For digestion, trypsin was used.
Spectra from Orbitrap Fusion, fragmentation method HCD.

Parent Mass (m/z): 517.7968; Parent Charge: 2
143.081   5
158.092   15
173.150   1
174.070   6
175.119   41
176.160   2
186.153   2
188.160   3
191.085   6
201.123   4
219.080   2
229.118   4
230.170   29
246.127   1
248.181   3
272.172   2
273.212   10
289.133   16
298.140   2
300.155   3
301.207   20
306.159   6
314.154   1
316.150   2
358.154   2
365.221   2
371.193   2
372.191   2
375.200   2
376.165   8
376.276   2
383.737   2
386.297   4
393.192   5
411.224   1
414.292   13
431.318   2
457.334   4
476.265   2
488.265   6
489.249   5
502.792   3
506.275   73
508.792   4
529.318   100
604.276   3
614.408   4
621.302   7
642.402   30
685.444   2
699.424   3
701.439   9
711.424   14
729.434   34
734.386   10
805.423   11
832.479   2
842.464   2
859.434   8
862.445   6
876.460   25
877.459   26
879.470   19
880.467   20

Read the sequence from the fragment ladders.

With m/z 517.7968 and charge 2+, the precursor has a neutral mass of 1033.579 Da.

y ions: C-terminus first, starting mass water plus a proton (19.018):
y1 175.119: +156.101 = R
y2 306.159: +131.040 = M
y3 393.192: +87.033 = S
y4 506.275: +113.083 = L/I
y5 621.302: +115.027 = D
y6 734.386: +113.084 = L/I
How far from the last y ion to MH+? 300.20 = A with the terminal +229.16

b series | from N-terminus | start H+ (1.007):
b1 301.207: +300.200 = A with the terminal +229.16
b2 414.292: +113.085 = L/I
b3 529.318: +115.026 = D
b4 642.402: +113.084 = L/I
b5 729.434: +87.032 = S
Subtract the last b ion from the whole peptide (MH+, less water): 287.14 = a mass that would fit M + R, or T + W

Match: (+229.16)-ALDLSMR, calculated mass 1033.579 Da. These steps cannot tell L from I.

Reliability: 0.99
Identified fragments: 175.119: y1 +R, 306.159: y2 +M, 393.192: y3 +S, 506.275: y4 +L, 621.302: y5 +D, 734.386: y6 +L, 301.207: b1 +(+229.16)-A, 414.292: b2 +L, 529.318: b3 +D, 642.402: b4 +L, 729.434: b5 +S, 158.092: y1-NH3, 289.133: y2-NH3, 376.165: y3-NH3, 488.265: y4-H2O, 489.249: y4-NH3, 604.276: y5-NH3, 711.424: b5-H2O, 842.464: b6-H2O, 273.212: a1, 386.297: a2, 614.408: a4, 701.439: a5, 508.792: precursor-H2O 2+, 191.085: SM-CO internal, 201.123: LS internal, 219.080: SM internal, 229.118: LD internal, 298.140: DLS-H2O internal, 316.150: DLS internal, 230.170: whole tag